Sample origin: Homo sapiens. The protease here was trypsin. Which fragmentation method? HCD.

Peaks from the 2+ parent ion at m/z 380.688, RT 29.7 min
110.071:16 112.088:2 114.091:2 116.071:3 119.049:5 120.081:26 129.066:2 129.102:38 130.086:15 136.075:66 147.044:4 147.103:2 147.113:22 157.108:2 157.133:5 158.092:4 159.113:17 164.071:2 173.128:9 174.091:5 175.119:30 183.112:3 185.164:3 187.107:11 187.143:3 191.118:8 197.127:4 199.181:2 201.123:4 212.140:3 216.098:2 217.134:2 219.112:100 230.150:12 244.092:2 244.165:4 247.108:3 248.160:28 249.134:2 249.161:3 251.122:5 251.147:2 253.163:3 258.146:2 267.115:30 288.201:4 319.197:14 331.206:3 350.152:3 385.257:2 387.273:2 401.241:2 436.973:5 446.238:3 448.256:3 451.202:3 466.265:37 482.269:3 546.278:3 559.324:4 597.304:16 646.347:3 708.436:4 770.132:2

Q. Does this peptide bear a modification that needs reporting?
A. No, there is none to report.

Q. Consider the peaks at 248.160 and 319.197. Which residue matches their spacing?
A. The spacing of 71.037 matches alanine (A), whose residue mass is 71.037.

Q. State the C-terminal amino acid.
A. K (lysine).

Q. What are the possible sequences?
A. YMFATK - near certain

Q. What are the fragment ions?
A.
| m/z | ion |
|---|---|
| 219.112 | internal FA |
| 136.075 | imm(Y) |
| 129.102 | y1-H2O |
| 466.265 | y4 |
| 267.115 | a2 |
| 248.160 | y2 |
| 120.081 | imm(F) |
| 147.113 | y1 |
| 597.304 | y5 |
| 130.086 | y1-NH3 |
| 319.197 | y3 |
| 230.150 | y2-H2O |
| 191.118 | internal FA-CO |
| 350.152 | internal MFA |
| 448.256 | y4-H2O |
| 451.202 | internal MFAT |

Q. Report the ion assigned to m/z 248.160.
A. The signal at m/z 248.160 corresponds to y2, namely the last 2 residues (TK), charge 1+.

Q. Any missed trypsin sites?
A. The peptide contains none.

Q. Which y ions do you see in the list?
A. y1, y2, y3, y4 and y5.